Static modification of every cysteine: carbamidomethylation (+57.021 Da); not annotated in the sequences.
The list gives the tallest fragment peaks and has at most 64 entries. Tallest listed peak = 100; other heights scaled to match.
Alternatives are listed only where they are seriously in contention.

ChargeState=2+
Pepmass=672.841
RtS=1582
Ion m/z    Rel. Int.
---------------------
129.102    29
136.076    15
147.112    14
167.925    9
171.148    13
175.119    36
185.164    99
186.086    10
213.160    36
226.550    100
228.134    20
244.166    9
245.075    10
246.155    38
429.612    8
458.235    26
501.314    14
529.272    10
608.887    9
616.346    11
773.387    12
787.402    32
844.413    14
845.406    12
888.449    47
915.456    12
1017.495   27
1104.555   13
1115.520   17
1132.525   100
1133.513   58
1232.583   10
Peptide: LVDETNGQELAR
Probability: 0.99
Modified residues: none
Calculated mass: 1343.6681 Da
Backbone bonds with an ion: 7 of 11
Observed mass: 1343.667 Da
Peak labels: 175.119 y1, 185.164 a2, 186.086 int(GQ), 213.160 b2, 245.075 int(DE), 246.155 y2, 616.346 y5, 787.402 y7, 888.449 y8, 1017.495 y9, 1132.525 y10

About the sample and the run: Sample details: material: tomb wall material. Digestion: trypsin. Mass spectrometer: Orbitrap Exploris 480. Fragmentation method: HCD.